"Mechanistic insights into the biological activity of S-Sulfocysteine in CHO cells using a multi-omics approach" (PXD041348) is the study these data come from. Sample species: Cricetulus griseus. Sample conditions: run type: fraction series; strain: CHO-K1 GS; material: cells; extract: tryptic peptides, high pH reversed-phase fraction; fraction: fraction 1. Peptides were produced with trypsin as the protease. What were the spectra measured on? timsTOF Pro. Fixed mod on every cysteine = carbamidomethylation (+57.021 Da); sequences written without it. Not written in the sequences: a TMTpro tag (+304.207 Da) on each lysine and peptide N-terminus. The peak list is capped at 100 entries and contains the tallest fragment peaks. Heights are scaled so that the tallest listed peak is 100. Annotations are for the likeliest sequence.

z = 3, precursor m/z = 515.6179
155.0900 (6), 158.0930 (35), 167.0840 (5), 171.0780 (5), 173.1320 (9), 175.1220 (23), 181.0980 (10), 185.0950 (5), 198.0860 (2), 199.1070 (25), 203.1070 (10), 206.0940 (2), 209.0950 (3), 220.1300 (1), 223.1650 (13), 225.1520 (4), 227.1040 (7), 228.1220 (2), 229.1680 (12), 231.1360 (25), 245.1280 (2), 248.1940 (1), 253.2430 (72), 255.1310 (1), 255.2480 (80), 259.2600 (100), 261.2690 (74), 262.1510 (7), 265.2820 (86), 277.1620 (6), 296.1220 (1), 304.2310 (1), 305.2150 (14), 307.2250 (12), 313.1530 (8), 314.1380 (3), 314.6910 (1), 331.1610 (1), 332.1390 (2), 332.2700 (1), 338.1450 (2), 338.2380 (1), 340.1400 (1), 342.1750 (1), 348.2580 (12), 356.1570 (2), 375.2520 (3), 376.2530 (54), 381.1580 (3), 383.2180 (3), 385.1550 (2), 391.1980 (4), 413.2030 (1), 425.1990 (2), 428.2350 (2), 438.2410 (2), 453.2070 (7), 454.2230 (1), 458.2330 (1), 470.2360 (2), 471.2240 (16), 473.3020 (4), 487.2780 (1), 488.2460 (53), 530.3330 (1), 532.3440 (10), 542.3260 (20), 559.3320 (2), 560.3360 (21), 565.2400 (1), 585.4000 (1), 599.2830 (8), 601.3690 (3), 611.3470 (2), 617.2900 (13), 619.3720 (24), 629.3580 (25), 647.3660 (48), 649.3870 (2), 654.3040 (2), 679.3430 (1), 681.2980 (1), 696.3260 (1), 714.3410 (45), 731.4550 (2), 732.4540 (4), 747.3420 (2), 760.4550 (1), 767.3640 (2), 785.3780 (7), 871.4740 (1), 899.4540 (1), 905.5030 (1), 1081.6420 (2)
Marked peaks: 158.09 y(1)-NH3; 175.12 y(1); 245.13 y(2)-NH3; 262.15 y(2); 305.22 tag ion; 348.26 a(1); 376.25 b(1); 391.20 y(3); 470.24 y(4)-H2O; 471.22 y(4)-NH3; 473.30 b(2); 488.25 y(4); 532.34 a(3); 542.33 b(3)-H2O; 560.34 b(3); 599.28 y(5)-H2O; 617.29 y(5); 619.37 a(4); 629.36 b(4)-H2O; 647.37 b(4); 696.33 y(6)-H2O; 714.34 y(6); 732.45 a(5); 760.46 b(5); 767.36 y(7)-H2O; 785.38 y(7)
Best candidate: APSSLAPEPESR (90%)
Modifications: only the fixed ones
Molecular formula: C60[13C]7H110N16[15N]2O23
Monoisotopic mass: 1543.8167 Da
Explained intensity: 41%
Observed mass: 1543.832 Da
Order not shown by the fragments: none